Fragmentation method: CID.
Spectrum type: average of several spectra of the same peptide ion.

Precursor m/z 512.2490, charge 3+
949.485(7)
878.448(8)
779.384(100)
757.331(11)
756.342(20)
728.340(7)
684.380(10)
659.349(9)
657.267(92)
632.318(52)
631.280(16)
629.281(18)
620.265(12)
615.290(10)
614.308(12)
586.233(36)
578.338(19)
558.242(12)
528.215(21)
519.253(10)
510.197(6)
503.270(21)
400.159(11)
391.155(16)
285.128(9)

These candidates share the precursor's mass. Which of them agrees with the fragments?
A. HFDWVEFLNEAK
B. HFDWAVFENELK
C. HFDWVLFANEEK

B, i.e. HFDWAVFENELK. Matching b and y ions: 4 for A, 10 for B and 5 for C.

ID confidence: 99%
Fragment matches: {"y(4)+": 503.270, "y(5)+": 632.318, "y(6)+": 779.384, "y(7)+": 878.448, "y(8)+": 949.485, "b(2)+": 285.128, "b(3)+": 400.159, "b(4)+": 586.233, "b(5)+": 657.267, "b(6)+": 756.342, "y(5)-H2O+": 614.308, "y(5)-NH3+": 615.290, "a(4)+": 558.242, "a(5)+": 629.281, "a(6)+": 728.340, "int(FEN)": 391.155}